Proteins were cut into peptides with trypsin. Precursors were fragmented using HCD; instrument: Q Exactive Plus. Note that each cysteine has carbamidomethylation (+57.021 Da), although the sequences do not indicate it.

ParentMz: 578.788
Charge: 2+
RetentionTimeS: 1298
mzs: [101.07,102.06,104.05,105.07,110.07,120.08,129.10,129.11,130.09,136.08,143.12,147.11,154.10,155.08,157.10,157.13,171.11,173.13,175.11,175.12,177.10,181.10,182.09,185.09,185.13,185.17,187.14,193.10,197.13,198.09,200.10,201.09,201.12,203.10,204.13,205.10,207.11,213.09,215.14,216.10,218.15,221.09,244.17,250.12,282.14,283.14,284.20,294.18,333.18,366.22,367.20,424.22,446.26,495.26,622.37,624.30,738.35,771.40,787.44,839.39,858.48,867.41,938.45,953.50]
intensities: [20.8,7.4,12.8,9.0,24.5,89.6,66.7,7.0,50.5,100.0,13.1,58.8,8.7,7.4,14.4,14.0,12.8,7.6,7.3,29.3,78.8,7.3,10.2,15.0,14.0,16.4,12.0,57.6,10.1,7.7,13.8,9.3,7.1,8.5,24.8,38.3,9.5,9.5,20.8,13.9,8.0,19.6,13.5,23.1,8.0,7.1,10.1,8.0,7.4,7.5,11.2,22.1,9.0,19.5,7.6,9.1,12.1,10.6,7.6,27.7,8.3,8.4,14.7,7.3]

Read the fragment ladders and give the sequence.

The neutral mass is 1155.561 Da for the 2+ precursor at m/z 578.788.

y ions, from the C-terminus, starting at water plus a proton (19.018):
y1 147.11: +128.09 = K
y2 204.13: +57.02 = G
y3 367.20: +163.07 = Y
y4 424.22: +57.02 = G
y5 495.26: +71.04 = A
y6 624.30: +129.04 = E
y7 738.35: +114.05 = N
y8 839.39: +101.04 = T
Remaining mass between the last y ion and MH+: 317.18 = an unassigned stretch

From these steps alone: [317.18]TNEAGYGK.

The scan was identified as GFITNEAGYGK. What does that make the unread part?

- GFI: calculated 317.174, observed 317.18
Total: 1155.556 Da calculated, 1155.561 Da from the precursor.

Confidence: almost certain
Identified fragments: 102.06 is imm. E, 120.08 is imm. F, 129.10 is y1-H2O, 130.09 is y1-NH3, 136.08 is imm. Y, 147.11 is y1, 177.10 is a2, 187.14 is internal IT-CO, 193.10 is internal GY-CO, 197.13 is internal IT-H2O, 198.09 is internal TN-H2O, 201.09 is internal EA, 204.13 is y2, 205.10 is b2, 215.14 is internal IT, 216.10 is internal TN, 221.09 is internal GY, 367.20 is y3, 424.22 is y4, 495.26 is y5, 624.30 is y6, 738.35 is y7, 839.39 is y8